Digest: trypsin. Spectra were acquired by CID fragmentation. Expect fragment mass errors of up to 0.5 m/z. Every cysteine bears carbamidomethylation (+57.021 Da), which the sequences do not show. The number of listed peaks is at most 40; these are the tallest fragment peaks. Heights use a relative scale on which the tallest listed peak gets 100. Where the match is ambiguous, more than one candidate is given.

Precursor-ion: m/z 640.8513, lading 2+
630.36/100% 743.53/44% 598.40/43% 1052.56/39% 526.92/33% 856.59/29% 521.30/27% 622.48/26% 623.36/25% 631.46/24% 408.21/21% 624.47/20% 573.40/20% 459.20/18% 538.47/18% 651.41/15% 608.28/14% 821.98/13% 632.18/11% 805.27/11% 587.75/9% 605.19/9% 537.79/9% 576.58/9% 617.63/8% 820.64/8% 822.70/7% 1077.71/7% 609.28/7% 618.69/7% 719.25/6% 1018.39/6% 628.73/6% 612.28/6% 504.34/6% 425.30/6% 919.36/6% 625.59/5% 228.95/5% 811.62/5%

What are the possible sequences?
NNPVLIGNPGTGK (prob. 0.99)

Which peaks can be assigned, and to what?
y5 459.20
y6 573.40
y7 630.36
y8 743.53
y9 856.59
y11 1052.56
y11++ 526.92
b2 228.95
b4 425.30
b5 538.47
b6 651.41
b8 822.70
b9 919.36
b11 1077.71
y7-H2O 612.28
b4-NH3 408.21
b5-NH3 521.30
precursor-H2O++ 632.18
y7 isotope 631.46

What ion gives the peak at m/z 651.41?
m/z 651.41 is due to b6, that is, the first 6 residues (NNPVLI), charge 1+.

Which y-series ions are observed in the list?
y5, y6, y7, y8, y9 and y11.

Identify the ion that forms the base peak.
m/z 630.36 is labelled y7, which refers to the last 7 residues (GNPGTGK), charge 1+.

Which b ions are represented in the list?
b2, b4, b5, b6, b8, b9 and b11.